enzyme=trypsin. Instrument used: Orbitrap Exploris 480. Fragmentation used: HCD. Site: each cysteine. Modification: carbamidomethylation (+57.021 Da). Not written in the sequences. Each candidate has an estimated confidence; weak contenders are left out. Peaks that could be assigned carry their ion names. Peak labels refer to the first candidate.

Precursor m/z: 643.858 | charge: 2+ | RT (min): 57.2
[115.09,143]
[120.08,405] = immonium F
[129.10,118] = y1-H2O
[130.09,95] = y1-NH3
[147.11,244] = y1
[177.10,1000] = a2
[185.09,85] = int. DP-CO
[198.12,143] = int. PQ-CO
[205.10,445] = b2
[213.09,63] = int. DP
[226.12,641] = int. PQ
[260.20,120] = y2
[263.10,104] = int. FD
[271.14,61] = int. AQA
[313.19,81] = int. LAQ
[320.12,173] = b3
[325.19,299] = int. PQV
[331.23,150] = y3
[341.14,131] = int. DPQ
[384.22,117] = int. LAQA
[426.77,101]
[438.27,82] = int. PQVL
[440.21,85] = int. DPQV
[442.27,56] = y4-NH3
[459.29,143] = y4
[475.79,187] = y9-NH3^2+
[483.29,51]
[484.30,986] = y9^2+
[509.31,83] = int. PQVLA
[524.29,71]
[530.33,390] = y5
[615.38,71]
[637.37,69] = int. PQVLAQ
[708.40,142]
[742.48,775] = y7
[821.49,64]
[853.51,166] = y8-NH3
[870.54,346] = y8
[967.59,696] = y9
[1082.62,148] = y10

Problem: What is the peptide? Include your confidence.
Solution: GFDPQVLAQALK (very high)

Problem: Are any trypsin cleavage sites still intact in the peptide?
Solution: Missed sites: 0.

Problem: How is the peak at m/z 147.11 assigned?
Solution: Peak m/z 147.11 -> y1: the last residue (K), charge 1+.

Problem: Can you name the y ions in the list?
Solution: y1, y2, y3, y4, y5, y7, y8, y9 and y10.

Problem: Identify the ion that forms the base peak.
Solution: That's a2 at m/z 177.10, in other words the first 2 residues (GF), charge 1+, minus CO.